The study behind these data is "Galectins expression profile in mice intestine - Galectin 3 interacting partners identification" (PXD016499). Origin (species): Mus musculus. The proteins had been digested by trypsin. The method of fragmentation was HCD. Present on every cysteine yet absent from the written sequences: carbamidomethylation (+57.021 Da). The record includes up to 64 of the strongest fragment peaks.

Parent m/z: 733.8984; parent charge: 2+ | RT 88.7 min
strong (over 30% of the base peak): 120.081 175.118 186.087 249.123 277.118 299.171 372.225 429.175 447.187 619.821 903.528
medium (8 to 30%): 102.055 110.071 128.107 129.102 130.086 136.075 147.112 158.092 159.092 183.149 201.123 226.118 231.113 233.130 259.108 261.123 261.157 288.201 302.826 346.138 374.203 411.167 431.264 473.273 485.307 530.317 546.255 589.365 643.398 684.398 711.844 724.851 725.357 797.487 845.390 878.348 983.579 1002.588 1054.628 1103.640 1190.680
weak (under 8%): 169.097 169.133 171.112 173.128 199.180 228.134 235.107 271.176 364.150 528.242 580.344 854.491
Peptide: (ac)-SFSTVPYIVGINK (very likely)
Modifications: acetylation on the N-terminus; Formula: C69H107N15O20; Share of listed intensity explained: 50%; Bonds covered: 7 of 12; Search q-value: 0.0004; Protein: Carboxylesterase 1D (Ces1d, Q8VCT4); Location: 339-351; Precursor neutral mass: 1465.782 Da; Order not shown by the fragments: S1-F2, P6-V9, G10-I11
Annotation:
y1	147.11
y2	261.16
y4	431.26
y8	903.53
y9	1002.59
y10	1103.64
y11	1190.68
b2	277.12
b3	364.15
y1-H2O	129.10
y1-NH3	130.09
b2-H2O	259.11
b3-H2O	346.14
b4-H2O	447.19
b5-H2O	546.26
a1	102.06
a2	249.12
GI internal	171.11
TV-CO internal	173.13
TV internal	201.12
IN internal	228.13
PY-CO internal	233.13
FS internal	235.11
PY internal	261.12
VPYI internal	473.27
imm. F	120.08
imm. Y	136.08